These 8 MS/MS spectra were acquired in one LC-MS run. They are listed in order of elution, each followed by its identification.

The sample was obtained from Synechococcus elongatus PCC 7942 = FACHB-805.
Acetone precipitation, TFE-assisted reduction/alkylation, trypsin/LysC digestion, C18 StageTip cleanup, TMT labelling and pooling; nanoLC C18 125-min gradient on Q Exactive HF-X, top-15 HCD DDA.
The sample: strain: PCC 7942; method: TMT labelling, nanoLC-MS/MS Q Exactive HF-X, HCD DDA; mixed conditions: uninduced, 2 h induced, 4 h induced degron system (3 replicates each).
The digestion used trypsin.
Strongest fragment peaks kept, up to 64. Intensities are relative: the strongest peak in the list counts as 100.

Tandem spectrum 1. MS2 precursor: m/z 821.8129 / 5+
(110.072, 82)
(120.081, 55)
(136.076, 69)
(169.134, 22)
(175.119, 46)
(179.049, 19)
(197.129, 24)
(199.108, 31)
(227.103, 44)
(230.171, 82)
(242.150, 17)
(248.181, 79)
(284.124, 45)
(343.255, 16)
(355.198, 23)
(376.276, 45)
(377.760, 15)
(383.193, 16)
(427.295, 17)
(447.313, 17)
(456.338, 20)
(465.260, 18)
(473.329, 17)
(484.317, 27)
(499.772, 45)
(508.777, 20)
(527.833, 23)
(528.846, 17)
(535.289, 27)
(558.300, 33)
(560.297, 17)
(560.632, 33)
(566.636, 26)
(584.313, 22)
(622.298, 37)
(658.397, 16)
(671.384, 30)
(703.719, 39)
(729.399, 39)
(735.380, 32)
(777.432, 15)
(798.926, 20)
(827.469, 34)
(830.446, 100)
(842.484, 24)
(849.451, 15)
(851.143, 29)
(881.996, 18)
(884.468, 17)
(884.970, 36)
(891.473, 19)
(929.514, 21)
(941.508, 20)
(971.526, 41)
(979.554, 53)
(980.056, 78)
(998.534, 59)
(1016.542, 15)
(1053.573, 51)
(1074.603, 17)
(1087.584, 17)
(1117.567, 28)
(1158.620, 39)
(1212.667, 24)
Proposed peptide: (tmt)-LISDGDVSAAISC(cam)GFAGTNTHALMGIGAAPEGVISAAAM(ox)R
Posterior probability: 90%
Theoretical neutral mass: 4104.0281 Da
Explained intensity: 44%
Backbone bonds with an ion: 13 of 39
Taxon: Synechococcus elongatus
Observed mass: 4104.028 Da
Fragment assignments: 110.072 -> imm H; 120.081 -> imm F; 175.119 -> y1; 230.171 -> cleaved tag; 242.150 -> internal IGA; 284.124 -> internal PEG; 343.255 -> b1; 383.193 -> internal PEGV; 456.338 -> b2; 558.300 -> y6-CH4SO; 622.298 -> y6; 658.397 -> b4; 671.384 -> y7-CH4SO; 735.380 -> y7; 827.469 -> y9-CH4SO; 830.446 -> b6; 891.473 -> y9; 929.514 -> b7; 998.534 -> b8-H2O; 1016.542 -> b8; 1053.573 -> y11-CH4SO; 1087.584 -> b9; 1117.567 -> y11; 1158.620 -> b10

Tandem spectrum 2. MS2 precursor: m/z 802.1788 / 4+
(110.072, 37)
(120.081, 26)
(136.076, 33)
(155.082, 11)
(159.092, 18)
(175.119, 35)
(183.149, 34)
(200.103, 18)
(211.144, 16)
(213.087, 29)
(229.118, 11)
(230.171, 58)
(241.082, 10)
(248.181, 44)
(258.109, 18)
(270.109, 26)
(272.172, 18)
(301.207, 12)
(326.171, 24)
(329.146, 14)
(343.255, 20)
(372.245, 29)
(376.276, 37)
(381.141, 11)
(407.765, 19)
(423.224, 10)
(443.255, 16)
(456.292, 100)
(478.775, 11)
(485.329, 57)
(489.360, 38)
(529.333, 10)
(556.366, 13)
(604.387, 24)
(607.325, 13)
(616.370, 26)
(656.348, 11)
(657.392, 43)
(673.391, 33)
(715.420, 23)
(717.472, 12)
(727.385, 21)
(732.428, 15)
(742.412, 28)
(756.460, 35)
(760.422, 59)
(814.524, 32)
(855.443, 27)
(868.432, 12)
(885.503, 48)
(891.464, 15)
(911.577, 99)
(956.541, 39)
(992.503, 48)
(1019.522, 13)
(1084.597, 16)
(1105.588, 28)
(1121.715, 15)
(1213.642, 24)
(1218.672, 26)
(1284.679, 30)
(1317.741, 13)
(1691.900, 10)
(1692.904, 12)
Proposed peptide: (tmt)-AALMGSMQGPDLLTSWVLLHQAGQAQPR
Posterior probability: 99%
Theoretical neutral mass: 3204.6739 Da
Explained intensity: 41%
Backbone bonds with an ion: 18 of 27
Taxon: Synechococcus elongatus
Observed mass: 3204.686 Da
Fragment assignments: 110.072 -> imm H; 159.092 -> imm W; 175.119 -> y1; 230.171 -> cleaved tag; 270.109 -> internal GPD; 272.172 -> y2; 301.207 -> b1; 326.171 -> internal PDL; 372.245 -> b2; 485.329 -> b3; 616.370 -> b4; 656.348 -> y6; 673.391 -> b5; 727.385 -> y7; 732.428 -> a6; 742.412 -> b6-H2O; 760.422 -> b6; 855.443 -> y8; 891.464 -> b7; 992.503 -> y9; 1019.522 -> b8; 1105.588 -> y10; 1218.672 -> y11; 1317.741 -> y12; 1691.900 -> y15; 1692.904 -> y15 M+1

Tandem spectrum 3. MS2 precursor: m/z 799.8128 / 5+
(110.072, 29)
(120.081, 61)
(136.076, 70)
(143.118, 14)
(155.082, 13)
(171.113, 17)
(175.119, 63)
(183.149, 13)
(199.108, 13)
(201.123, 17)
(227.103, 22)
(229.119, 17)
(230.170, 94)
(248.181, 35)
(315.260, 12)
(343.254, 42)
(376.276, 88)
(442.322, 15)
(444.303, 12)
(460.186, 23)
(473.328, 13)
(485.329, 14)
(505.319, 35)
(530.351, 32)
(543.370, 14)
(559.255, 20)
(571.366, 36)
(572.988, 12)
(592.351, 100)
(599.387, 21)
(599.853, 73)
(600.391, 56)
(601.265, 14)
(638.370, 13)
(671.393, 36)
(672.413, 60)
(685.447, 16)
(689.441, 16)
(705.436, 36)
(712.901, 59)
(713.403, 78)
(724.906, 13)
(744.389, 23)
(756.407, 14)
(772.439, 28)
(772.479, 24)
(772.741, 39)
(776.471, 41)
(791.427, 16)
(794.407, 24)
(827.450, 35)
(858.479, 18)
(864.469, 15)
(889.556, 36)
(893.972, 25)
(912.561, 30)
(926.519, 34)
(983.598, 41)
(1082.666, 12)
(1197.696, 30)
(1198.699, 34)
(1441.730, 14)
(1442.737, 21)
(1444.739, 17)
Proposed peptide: (tmt)-LVEIDIAVDPC(cam)EGTNLC(cam)AYGQPGSM(ox)AVLAISEK(tmt)
Posterior probability: 90%
Theoretical neutral mass: 3994.0143 Da
Explained intensity: 40%
Backbone bonds with an ion: 13 of 32
Taxon: Synechococcus elongatus
Observed mass: 3994.028 Da
Fragment assignments: 136.076 -> imm Y; 230.170 -> cleaved tag; 315.260 -> a1; 343.254 -> b1; 376.276 -> y1; 442.322 -> b2; 460.186 -> internal PGSM(ox)A; 505.319 -> y2; 543.370 -> a3; 559.255 -> internal PGSM(ox)AV; 571.366 -> b3; 592.351 -> y3; 705.436 -> y4; 776.471 -> y5; 889.556 -> y6; 912.561 -> b6; 983.598 -> b7; 1082.666 -> b8; 1197.696 -> b9; 1198.699 -> b9 M+1

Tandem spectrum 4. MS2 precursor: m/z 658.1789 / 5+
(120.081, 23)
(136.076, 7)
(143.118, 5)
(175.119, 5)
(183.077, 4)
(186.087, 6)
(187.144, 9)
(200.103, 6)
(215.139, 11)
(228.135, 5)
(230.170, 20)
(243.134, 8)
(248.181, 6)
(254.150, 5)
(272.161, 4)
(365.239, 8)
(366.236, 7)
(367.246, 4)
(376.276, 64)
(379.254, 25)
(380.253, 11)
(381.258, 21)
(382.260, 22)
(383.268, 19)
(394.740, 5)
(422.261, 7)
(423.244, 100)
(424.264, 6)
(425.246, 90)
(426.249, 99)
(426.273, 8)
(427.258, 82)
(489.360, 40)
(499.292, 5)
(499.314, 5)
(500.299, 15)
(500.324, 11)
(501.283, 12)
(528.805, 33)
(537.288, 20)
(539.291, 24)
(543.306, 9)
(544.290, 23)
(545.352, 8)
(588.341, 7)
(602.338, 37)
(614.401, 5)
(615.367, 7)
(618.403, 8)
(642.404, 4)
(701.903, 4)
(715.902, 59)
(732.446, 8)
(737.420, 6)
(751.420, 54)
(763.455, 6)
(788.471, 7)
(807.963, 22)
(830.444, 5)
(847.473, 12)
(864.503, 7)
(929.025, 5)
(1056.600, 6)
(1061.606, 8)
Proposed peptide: (tmt)-ERVNSLQFLNALLEAQGITLDNELK(tmt)
Posterior probability: 99%
Theoretical neutral mass: 3285.8338 Da
Explained intensity: 43%
Backbone bonds with an ion: 13 of 24
Taxon: Synechococcus elongatus
Observed mass: 3285.858 Da
Fragment assignments: 120.081 -> imm F; 230.170 -> cleaved tag; 254.150 -> internal GIT-H2O; 272.161 -> internal GIT; 376.276 -> y1; 427.258 -> internal ALLE; 489.360 -> y2; 528.805 -> b7++; 602.338 -> b8++; 618.403 -> y3; 715.902 -> b10++; 732.446 -> y4; 751.420 -> b11++; 807.963 -> b12++; 830.444 -> y5-NH3; 847.473 -> y5; 864.503 -> b13++; 929.025 -> b14++; 1056.600 -> b7; 1061.606 -> y7

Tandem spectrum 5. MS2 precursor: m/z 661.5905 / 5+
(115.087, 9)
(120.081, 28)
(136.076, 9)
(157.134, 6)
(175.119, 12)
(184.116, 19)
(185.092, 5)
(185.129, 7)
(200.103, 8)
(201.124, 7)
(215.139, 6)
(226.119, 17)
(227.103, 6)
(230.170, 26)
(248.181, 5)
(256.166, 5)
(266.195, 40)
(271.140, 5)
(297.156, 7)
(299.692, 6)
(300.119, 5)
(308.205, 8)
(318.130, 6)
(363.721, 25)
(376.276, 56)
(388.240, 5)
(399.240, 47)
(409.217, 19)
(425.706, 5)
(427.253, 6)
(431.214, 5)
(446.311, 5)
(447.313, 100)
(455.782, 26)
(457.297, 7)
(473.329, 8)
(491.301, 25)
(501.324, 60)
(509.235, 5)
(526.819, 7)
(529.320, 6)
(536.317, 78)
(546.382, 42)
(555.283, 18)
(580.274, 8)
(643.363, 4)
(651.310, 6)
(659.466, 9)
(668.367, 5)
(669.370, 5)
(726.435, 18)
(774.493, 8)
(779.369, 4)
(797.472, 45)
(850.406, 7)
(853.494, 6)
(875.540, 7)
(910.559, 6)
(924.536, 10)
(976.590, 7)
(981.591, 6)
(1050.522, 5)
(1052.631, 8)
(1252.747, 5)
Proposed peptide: (tmt)-TGIPQAIAALSPEGGPAAAQAILTTDLVAK(tmt)
Posterior probability: 90%
Theoretical neutral mass: 3302.8855 Da
Explained intensity: 48%
Backbone bonds with an ion: 15 of 29
Observed mass: 3302.916 Da
Fragment assignments: 226.119 -> internal GPA; 230.170 -> cleaved tag; 256.166 -> internal AIA; 271.140 -> internal AAQ; 297.156 -> internal PQA; 300.119 -> internal TTD-H2O; 318.130 -> internal TTD; 376.276 -> y1; 388.240 -> b2; 431.214 -> internal LTTD; 447.313 -> y2; 473.329 -> a3; 501.324 -> b3; 509.235 -> internal PEGGPA; 546.382 -> y3; 659.466 -> y4; 726.435 -> b5; 774.493 -> y5; 797.472 -> b6; 875.540 -> y6; 910.559 -> b7; 976.590 -> y7; 981.591 -> b8; 1052.631 -> b9; 1252.747 -> b11

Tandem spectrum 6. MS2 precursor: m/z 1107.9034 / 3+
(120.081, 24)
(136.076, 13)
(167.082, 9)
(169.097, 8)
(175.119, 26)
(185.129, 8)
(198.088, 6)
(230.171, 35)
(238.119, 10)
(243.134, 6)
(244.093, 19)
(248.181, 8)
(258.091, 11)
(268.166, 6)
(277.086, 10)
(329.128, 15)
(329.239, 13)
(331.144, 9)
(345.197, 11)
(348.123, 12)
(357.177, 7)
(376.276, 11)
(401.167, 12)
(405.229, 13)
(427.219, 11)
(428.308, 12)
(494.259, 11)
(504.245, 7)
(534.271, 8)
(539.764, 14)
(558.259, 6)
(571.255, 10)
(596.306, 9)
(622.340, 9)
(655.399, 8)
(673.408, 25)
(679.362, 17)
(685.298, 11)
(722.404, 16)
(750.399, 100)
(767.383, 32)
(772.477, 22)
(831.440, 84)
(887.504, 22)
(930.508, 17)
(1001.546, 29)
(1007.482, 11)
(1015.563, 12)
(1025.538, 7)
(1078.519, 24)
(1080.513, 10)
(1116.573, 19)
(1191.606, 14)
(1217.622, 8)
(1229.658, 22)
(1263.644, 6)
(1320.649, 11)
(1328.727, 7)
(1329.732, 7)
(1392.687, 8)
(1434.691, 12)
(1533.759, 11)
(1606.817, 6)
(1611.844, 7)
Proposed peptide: (tmt)-GTSFGAPC(cam)ALENVLAEM(ox)VIDAVPSIEMVR
Posterior probability: 99%
Theoretical neutral mass: 3320.6658 Da
Explained intensity: 67%
Backbone bonds with an ion: 18 of 28
Observed mass: 3320.688 Da
Fragment assignments: 120.081 -> imm F; 169.097 -> internal AP; 175.119 -> y1; 185.129 -> internal AL; 230.171 -> cleaved tag; 243.134 -> internal LE; 244.093 -> internal EN; 258.091 -> internal PC(cam); 268.166 -> internal AVP; 277.086 -> internal EM(ox); 329.128 -> internal APC(cam); 348.123 -> internal AEM(ox); 357.177 -> internal LEN; 405.229 -> y3; 427.219 -> internal PSIE; 534.271 -> y4; 558.259 -> internal PSIEM; 571.255 -> internal PC(cam)ALE; 622.340 -> b4; 679.362 -> b5; 685.298 -> internal PC(cam)ALEN; 722.404 -> a6; 750.399 -> b6; 831.440 -> y7; 930.508 -> y8; 1001.546 -> y9; 1007.482 -> b8; 1078.519 -> b9; 1116.573 -> y10; 1191.606 -> b10; 1229.658 -> y11; 1320.649 -> b11; 1328.727 -> y12; 1329.732 -> y12 M+1; 1434.691 -> b12; 1533.759 -> b13; 1611.844 -> y15-CH4SO

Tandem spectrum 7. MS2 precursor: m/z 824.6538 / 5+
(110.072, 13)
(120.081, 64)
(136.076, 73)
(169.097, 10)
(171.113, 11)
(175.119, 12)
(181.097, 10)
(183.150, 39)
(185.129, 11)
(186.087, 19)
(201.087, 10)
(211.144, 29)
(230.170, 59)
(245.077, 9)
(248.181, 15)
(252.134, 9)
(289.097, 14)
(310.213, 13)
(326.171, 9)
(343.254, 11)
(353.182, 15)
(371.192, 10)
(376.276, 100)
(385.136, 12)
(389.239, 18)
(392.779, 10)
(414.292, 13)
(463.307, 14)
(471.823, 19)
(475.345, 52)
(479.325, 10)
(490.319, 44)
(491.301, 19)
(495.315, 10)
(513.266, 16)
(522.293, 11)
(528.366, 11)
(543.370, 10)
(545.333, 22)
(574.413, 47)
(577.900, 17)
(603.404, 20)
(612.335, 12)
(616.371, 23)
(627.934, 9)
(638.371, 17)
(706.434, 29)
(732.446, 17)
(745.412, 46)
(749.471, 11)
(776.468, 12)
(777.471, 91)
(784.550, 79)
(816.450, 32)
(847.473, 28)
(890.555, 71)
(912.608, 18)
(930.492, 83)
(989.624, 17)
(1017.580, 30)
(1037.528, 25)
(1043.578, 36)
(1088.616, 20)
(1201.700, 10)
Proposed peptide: (tmt)-ALMAEANIPTATAAVFTNAAAALDYVC(cam)QQGAPIVVK(tmt)
Posterior probability: 90%
Theoretical neutral mass: 4118.1950 Da
Explained intensity: 57%
Backbone bonds with an ion: 12 of 35
Taxon: Synechococcus elongatus
Observed mass: 4118.233 Da
Fragment assignments: 120.081 -> imm F; 136.076 -> imm Y; 169.097 -> internal AP; 171.113 -> internal AV; 183.150 -> internal IP-CO; 185.129 -> internal AL; 186.087 -> internal AN; 201.087 -> internal AE; 211.144 -> internal IP; 230.170 -> cleaved tag; 289.097 -> internal C(cam)Q; 310.213 -> internal PIV; 371.192 -> internal PTAT; 376.276 -> y1; 392.779 -> y5++; 414.292 -> b2; 475.345 -> y2; 513.266 -> internal PTATAA; 545.333 -> b3; 574.413 -> y3; 616.371 -> b4; 745.412 -> b5; 784.550 -> y5; 816.450 -> b6; 912.608 -> y7; 930.492 -> b7; 1043.578 -> b8

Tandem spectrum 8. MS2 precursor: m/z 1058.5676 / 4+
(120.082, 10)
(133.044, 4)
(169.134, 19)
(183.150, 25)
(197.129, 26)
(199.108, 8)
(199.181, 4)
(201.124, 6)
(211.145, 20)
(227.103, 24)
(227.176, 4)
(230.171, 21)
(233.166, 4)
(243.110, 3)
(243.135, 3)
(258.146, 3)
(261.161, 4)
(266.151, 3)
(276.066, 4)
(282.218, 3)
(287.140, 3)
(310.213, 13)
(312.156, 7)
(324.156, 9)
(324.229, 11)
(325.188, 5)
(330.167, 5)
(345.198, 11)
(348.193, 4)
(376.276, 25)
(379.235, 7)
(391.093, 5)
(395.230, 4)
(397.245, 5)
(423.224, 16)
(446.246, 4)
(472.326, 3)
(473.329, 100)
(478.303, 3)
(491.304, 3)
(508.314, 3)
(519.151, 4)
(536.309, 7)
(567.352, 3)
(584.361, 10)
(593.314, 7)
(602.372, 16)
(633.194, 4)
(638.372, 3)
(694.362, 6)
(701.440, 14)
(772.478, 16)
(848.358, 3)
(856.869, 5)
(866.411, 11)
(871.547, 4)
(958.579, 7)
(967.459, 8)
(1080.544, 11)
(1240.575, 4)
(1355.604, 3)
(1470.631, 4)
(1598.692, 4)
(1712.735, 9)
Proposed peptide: (tmt)-DTFTGDTLC(cam)DDQNPIILESLFIPEPVISVAVEPK(tmt)
Posterior probability: 99%
Theoretical neutral mass: 4230.2063 Da
Explained intensity: 92%
Backbone bonds with an ion: 19 of 33
Taxon: Synechococcus elongatus
Observed mass: 4230.241 Da
Fragment assignments: 120.082 -> imm F; 133.044 -> imm C(cam); 169.134 -> internal PV-CO; 183.150 -> internal PI-CO; 197.129 -> internal PV; 199.108 -> internal PE-CO; 199.181 -> internal II-CO; 201.124 -> internal SL; 211.145 -> internal PI; 227.103 -> internal PE; 227.176 -> internal II; 230.171 -> cleaved tag; 233.166 -> internal LF-CO; 243.110 -> internal QN; 243.135 -> internal LE; 258.146 -> internal SVA; 261.161 -> internal LF; 276.066 -> internal C(cam)D; 310.213 -> internal PVI; 312.156 -> internal DTL-H2O; 324.156 -> internal PEP; 324.229 -> internal PII; 325.188 -> internal NPI; 330.167 -> internal DTL; 345.198 -> b1; 348.193 -> internal SLF; 376.276 -> y1; 391.093 -> internal C(cam)DD; 397.245 -> internal PVIS; 423.224 -> internal PEPV; 446.246 -> b2; 473.329 -> y2; 519.151 -> internal C(cam)DDQ; 536.309 -> internal PEPVI; 567.352 -> internal PVISVA; 584.361 -> y3-H2O; 593.314 -> b3; 602.372 -> y3; 694.362 -> b4; 701.440 -> y4; 772.478 -> y5; 866.411 -> b6; 871.547 -> y6; 958.579 -> y7; 967.459 -> b7; 1080.544 -> b8; 1240.575 -> b9; 1355.604 -> b10; 1470.631 -> b11; 1598.692 -> b12; 1712.735 -> b13